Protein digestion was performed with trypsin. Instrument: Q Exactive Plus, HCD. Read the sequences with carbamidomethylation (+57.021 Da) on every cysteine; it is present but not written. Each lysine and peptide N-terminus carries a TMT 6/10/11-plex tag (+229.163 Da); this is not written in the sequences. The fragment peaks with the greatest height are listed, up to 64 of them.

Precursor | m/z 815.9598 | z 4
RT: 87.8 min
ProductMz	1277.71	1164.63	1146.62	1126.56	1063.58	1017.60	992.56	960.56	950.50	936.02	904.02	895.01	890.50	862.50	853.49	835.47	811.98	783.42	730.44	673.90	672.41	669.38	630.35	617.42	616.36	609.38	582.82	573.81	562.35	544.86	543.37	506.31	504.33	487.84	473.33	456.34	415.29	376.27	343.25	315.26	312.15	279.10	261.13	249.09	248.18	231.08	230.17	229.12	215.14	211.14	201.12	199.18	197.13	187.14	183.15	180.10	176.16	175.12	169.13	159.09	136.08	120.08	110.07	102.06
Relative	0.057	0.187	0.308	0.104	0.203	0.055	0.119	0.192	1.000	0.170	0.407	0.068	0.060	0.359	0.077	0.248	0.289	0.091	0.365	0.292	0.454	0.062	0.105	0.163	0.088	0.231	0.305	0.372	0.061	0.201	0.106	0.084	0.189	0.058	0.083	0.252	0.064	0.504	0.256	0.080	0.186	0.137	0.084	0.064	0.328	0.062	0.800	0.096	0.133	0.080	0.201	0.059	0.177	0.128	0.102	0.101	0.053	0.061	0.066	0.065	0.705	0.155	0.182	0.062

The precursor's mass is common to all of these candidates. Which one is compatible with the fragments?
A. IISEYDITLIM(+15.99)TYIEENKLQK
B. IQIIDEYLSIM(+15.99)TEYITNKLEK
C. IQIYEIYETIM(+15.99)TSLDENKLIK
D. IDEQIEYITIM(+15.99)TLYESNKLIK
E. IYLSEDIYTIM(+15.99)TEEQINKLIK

A, sequence IISEYDITLIM(+15.99)TYIEENKLQK. Ion types: b and y; matched: 21 for A, 2 for B, 2 for C, 2 for D and 6 for E.

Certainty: firm
Fragment annotation: b6 950.50, whole tag 230.17, immonium Y 136.08, y1 376.27, b4 672.41, y11-CH4SO++ 904.02, y8++ 730.44, y10++ 862.50, b8-H2O 1146.62, y7++ 673.90, y9++ 811.98, b1 343.25, b2 456.34, b5 835.47, y6++ 609.38, b7 1063.58, y5++ 544.86, int(IS) 201.12, y12-CH4SO++ 960.56, y2 504.33, b8 1164.63, int(IT-H2O) 197.13, y11++ 936.02, y3 617.42, int(YD) 279.10, int(IT) 215.14, int(IT-CO) 187.14, y12++ 992.56, b3 543.37, int(DI) 229.12, int(IM(+15.99)) 261.13, a1 315.26, y10-H2O++ 853.49, int(M(+15.99)T) 249.09, immonium E 102.06, int(M(+15.99)T-H2O) 231.08, y4++ 487.84, b9 1277.71